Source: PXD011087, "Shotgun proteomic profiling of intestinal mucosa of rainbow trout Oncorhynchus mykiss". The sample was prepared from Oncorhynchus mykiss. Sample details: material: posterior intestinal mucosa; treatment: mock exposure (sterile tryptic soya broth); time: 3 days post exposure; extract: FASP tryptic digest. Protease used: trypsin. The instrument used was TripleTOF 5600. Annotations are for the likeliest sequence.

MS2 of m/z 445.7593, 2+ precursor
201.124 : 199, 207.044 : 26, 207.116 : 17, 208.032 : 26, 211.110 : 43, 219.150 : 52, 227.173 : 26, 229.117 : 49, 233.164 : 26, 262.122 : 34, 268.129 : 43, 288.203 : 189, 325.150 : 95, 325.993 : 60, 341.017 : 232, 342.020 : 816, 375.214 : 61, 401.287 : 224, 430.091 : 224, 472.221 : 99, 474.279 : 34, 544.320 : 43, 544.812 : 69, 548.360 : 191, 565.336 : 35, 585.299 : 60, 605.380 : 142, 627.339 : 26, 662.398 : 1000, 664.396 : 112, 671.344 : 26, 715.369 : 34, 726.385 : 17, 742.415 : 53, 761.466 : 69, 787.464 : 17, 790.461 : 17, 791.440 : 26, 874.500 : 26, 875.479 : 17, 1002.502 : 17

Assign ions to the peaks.
- 288.203: y2
- 401.287: y3
- 548.360: y4
- 605.380: y5
- 662.398: y6
- 761.466: y7
- 229.117: b2
- 211.110: b2-H2O
- 268.129: b3-H2O
- 325.150: b4-H2O
- 472.221: b5-H2O
- 585.299: b6-H2O
- 201.124: a2

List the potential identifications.
EVGGFLIR (0.99)